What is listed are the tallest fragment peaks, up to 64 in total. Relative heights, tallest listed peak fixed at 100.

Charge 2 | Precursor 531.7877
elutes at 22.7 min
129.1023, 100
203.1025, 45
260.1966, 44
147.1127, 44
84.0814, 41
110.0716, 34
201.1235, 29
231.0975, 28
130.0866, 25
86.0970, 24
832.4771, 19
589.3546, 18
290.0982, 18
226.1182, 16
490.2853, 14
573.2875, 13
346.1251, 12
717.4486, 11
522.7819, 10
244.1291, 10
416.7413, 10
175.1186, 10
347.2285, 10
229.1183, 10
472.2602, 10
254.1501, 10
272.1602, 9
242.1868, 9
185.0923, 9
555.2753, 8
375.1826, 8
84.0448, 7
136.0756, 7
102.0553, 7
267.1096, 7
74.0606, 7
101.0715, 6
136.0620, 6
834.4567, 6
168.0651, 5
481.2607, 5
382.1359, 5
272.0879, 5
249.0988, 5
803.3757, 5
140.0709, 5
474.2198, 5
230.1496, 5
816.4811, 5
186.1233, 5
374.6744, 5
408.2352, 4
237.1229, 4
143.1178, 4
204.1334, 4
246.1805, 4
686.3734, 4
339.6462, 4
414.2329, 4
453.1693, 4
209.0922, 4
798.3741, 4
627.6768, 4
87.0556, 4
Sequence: TEDKVTELK
Estimated probability: 0.99
PTMs: none
Elemental formula: C45H79N11O18
Matched intensity: 68%
Taxon: Mus musculus
Fragment ions: a1 at 74.06, imm(E-H2O) at 84.04, imm(K-NH3) at 84.08, imm(L/I) at 86.10, imm(E) at 102.06, y1-H2O at 129.10, y1-NH3 at 130.09, y1 at 147.11, internal-VT at 201.12, a2 at 203.10, b2 at 231.10, y2-H2O at 242.19, internal-DK at 244.13, y2 at 260.20, b3 at 346.13, y7^2 at 416.74, y8-H2O^2 at 472.26, b4 at 474.22, y8^2 at 481.26, y4 at 490.29, precursor-H2O^2 at 522.78, b5-H2O at 555.28, b5 at 573.29, y5 at 589.35, y6 at 717.45, b7 at 803.38, y7 at 832.48

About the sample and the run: Material from Mus musculus was analysed. Conditions of this sample: strain: NRAS-mutated mouse melanoma cells; material: cultured melanoma cells; medium: HAM F-12 with 10% fetal bovine serum; extract: anti-ARAF immunoprecipitation, on-bead tryptic digest. Digested with trypsin. Setup: Q Exactive HF-X, HCD.